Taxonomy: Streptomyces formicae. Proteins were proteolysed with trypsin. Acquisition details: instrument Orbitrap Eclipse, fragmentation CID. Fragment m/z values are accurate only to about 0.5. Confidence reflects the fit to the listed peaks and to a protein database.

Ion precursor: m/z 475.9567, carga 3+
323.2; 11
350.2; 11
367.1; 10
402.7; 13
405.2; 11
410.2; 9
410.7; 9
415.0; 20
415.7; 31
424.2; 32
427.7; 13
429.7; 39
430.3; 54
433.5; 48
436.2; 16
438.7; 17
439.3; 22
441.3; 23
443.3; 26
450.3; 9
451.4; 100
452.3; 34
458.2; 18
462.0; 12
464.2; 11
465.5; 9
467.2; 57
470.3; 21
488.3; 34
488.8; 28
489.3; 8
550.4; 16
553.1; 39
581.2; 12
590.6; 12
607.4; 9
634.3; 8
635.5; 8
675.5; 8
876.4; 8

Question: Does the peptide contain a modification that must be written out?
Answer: Modified: yes (a TMTpro tag on the N-terminus and a TMTpro tag on K9).

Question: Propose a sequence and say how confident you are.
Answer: (tmtpro)-EAVAGSGVK(tmtpro) [98%]

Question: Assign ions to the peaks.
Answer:
m/z 451.4: y1
m/z 550.4: y2
m/z 607.4: y3
m/z 675.5: b4
m/z 410.2: b6++
m/z 876.4: b7
m/z 438.7: b7++
m/z 488.3: b8++
m/z 429.7: b7-H2O++
m/z 367.1: b5++ or y5-H2O++
m/z 470.3: prec-H2O+++
m/z 452.3: y1 isotope

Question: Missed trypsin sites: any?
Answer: There are none.